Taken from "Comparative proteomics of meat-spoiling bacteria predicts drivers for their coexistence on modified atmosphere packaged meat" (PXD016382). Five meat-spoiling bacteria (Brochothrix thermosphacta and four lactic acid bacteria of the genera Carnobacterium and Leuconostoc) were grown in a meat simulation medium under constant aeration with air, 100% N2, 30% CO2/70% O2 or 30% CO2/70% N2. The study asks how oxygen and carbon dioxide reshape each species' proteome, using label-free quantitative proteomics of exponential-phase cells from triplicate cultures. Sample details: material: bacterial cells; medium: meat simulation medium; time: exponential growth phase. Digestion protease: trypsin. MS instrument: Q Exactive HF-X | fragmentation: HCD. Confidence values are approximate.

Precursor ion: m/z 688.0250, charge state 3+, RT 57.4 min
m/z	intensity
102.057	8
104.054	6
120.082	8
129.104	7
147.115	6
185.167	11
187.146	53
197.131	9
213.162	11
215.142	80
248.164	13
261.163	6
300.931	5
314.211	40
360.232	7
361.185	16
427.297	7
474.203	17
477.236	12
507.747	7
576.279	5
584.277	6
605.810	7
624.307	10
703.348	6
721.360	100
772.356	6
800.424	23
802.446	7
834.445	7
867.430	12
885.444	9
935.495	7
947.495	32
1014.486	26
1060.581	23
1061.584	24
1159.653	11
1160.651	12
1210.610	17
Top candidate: MMLHATSIELTIPFGGDTK (very strong)
Modified residues: none
Formula: C91H148N22O28S2
Monoisotopic mass: 2061.0275 Da
Precursor mass error: +12.4 ppm
Share of listed intensity explained: 46%
Cleavages seen: 11 of 18
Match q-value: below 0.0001
Taxon: Leuconostoc gelidum
Observed mass: 2061.053 Da
Stretches of unproven order: M1-A5, T6-S7, G15-D17
Assigned peaks: 147.115 y1; 248.164 y2; 477.236 y5; 624.307 y6; 721.360 y7; 361.185 y7++; 834.445 y8; 935.495 y9; 584.277 b5; 772.356 b7; 885.444 b8; 1014.486 b9; 507.747 b9++; 129.104 y1-H2O; 703.348 y7-H2O; 867.430 b8-H2O; 1210.610 b11-H2O; 605.810 b11-H2O++; 474.203 int. PFGGD; 102.057 imm. E; 104.054 imm. M; 120.082 imm. F
Apparently also in the isolation window: TLVLFLPAQEDK, charge 2, m/z 687.40; its peaks: 215.142 b2; 314.211 b3; 427.297 b4; 800.424 y7; 947.495 y8; 1060.581 y9; 1159.653 y10